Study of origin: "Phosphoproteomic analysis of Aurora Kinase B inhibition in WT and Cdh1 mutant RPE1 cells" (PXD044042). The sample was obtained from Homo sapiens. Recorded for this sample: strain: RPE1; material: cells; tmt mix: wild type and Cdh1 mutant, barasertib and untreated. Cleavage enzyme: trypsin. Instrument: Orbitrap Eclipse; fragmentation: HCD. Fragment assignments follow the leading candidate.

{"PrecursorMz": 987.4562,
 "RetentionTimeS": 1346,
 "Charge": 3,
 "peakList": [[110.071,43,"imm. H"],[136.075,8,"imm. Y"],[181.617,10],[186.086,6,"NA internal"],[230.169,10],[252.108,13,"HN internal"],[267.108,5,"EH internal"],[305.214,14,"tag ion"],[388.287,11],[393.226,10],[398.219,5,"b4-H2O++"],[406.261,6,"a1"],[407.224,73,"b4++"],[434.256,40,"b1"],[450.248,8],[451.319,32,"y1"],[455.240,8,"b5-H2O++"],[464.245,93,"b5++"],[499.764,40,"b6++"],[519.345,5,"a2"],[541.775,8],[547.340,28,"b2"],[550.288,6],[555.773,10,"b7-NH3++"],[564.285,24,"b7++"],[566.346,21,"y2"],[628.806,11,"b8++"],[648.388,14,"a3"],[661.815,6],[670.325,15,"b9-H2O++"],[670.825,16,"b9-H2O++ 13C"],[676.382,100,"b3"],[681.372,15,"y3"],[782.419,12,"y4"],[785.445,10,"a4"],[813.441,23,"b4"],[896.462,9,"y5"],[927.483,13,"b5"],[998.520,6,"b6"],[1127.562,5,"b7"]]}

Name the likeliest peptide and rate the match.
[TMTpro]-ELEHNAEETYGENDENTDDK[TMTpro]
Certainty: 99%

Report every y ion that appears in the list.
y1, y2, y3, y4 and y5.

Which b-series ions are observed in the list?
b1, b2, b3, b4, b5, b6, b7 and b8.

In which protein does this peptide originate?
Golgi integral membrane protein 4 (GOLIM4, O00461), residues 632 to 651.